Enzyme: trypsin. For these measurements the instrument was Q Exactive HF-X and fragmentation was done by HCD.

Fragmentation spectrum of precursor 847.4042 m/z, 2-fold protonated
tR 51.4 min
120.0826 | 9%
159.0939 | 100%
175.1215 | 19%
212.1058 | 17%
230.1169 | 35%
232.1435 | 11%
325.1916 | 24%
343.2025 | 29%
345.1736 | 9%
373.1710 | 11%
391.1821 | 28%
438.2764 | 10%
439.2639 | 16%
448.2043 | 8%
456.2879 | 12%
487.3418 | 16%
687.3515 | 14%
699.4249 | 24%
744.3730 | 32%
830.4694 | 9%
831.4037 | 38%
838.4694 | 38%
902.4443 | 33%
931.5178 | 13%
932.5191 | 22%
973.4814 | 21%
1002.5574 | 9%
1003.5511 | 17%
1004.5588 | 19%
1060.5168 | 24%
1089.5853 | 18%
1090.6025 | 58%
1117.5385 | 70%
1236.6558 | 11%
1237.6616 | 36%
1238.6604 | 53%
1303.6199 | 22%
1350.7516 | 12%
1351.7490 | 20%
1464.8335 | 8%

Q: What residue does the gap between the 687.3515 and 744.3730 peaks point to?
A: The gap comes to 57.0215. The residue that fits is glycine (G), residue mass 57.0215.

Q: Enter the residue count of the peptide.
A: A total of 16 residues.

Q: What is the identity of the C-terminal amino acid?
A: Arginine, written R.

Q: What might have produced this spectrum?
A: GFWWGSAASGPQTEGR
P(correct): 99%

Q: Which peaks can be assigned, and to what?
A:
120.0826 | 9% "imm. F"
159.0939 | 100% "imm. W"
175.1215 | 19% "y1"
212.1058 | 17% "none"
230.1169 | 35% "none"
232.1435 | 11% "y2"
325.1916 | 24% "none"
343.2025 | 29% "none"
345.1736 | 9% "none"
373.1710 | 11% "b3-H2O"
391.1821 | 28% "b3"
438.2764 | 10% "none"
439.2639 | 16% "none"
448.2043 | 8% "none"
456.2879 | 12% "none"
487.3418 | 16% "none"
687.3515 | 14% "y6"
699.4249 | 24% "none"
744.3730 | 32% "y7"
830.4694 | 9% "none"
831.4037 | 38% "y8"
838.4694 | 38% "none"
902.4443 | 33% "y9"
931.5178 | 13% "none"
932.5191 | 22% "none"
973.4814 | 21% "y10"
1002.5574 | 9% "none"
1003.5511 | 17% "none"
1004.5588 | 19% "none"
1060.5168 | 24% "y11"
1089.5853 | 18% "none"
1090.6025 | 58% "none"
1117.5385 | 70% "y12"
1236.6558 | 11% "none"
1237.6616 | 36% "none"
1238.6604 | 53% "none"
1303.6199 | 22% "y13"
1350.7516 | 12% "none"
1351.7490 | 20% "none"
1464.8335 | 8% "none"
Probably co-isolated: QTLLFSATMPDAIKR (2+, m/z 846.48): 230.12: b2; 343.20: b3; 456.29: b4; 487.34: y4; 699.42: y6; 830.47: y7; 931.52: y8; 1002.56: y9; 1089.59: y10; 1236.66: y11